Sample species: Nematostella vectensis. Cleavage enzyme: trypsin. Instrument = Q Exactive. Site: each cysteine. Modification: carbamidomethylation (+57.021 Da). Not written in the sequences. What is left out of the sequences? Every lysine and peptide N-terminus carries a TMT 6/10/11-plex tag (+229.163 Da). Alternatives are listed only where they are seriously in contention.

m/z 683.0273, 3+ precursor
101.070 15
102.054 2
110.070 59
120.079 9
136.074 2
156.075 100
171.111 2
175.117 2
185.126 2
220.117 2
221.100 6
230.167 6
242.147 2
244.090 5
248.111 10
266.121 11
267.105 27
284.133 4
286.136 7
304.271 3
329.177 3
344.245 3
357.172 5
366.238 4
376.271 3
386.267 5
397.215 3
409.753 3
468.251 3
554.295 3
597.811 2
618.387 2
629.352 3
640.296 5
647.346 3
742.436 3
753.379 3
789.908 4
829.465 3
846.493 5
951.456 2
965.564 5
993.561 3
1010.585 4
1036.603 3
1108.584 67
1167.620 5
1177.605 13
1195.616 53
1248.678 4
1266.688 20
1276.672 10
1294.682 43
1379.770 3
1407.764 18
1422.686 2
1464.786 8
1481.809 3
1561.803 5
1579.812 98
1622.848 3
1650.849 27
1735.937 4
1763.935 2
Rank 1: RPYLSFDSVLGDALQH (99%)
Molecular formula: C90[13C]4H144N23[15N]O27
Mass error: -6.7 ppm
Matched intensity: 91%
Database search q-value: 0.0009
Source protein: Nuclear cap-binding protein subunit 1 (NEMVEDRAFT_v1g193215, A7ST09)
Location: 252-267
Precursor neutral mass: 2046.060 Da
Stretches of unproven order: P2-S5
Peaks accounted for:
Imm-Q 101.07
Imm-H 110.07
Imm-F 120.08
Imm-Y 136.07
y1 156.08
internal LG 171.11
internal AL 185.13
whole tag 230.17
internal LQ 242.15
internal GDA 244.09
y2-H2O 266.12
y2-NH3 267.11
y2 284.13
internal LGD 286.14
internal LGDA 357.17
b1 386.27
y3 397.22
y4 468.25
a3 618.39
b3-NH3 629.35
y6 640.30
b4-NH3 742.44
y7 753.38
b5-NH3 829.47
b5 846.49
a6 965.56
b6 993.56
b7 1108.58
a8 1167.62
b8-H2O 1177.61
b8 1195.62
a9 1266.69
b9-H2O 1276.67
b9 1294.68
a10 1379.77
b10 1407.76
b11 1464.79
b12-H2O 1561.80
b12 1579.81
a13 1622.85
b13 1650.85
a14 1735.94
b14 1763.94